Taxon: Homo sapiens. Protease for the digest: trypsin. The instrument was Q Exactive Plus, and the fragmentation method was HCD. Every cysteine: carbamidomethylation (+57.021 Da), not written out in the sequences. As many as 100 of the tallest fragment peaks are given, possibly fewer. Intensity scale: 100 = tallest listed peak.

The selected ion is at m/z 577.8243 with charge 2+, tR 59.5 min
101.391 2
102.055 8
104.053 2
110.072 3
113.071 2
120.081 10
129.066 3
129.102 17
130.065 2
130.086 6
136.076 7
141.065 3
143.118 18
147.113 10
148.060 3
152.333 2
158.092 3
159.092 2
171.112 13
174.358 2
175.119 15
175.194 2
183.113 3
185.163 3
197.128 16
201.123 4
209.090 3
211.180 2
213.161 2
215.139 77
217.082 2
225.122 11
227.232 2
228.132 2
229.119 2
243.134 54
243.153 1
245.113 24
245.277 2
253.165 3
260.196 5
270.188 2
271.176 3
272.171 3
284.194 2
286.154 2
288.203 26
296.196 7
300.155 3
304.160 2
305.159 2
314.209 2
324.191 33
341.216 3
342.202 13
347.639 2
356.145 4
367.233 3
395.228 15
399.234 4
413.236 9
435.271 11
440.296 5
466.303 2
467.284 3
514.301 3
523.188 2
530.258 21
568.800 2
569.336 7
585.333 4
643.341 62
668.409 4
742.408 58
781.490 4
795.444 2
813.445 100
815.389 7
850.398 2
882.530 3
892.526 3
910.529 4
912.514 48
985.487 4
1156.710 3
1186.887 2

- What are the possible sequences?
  {"ELVAVLREPE": "99%"}

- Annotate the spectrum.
  148.06 y1, 245.11 y2, 530.26 y4, 643.34 y5, 742.41 y6, 813.45 y7, 912.51 y8, 243.13 b2, 342.20 b3, 413.24 b4, 781.49 b7, 910.53 b8, 356.15 y3-H2O, 225.12 b2-H2O, 324.19 b3-H2O, 395.23 b4-H2O, 892.53 b8-H2O, 102.06 a1, 215.14 a2, 314.21 a3, 143.12 int(VA-CO), 171.11 int(VA), 185.16 int(LV-CO), 213.16 int(LV), 284.19 int(LVA), 399.23 int(LRE), 440.30 int(AVLR)

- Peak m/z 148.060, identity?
  m/z 148.060 is assigned as y1, that is, the last residue (E), charge 1+.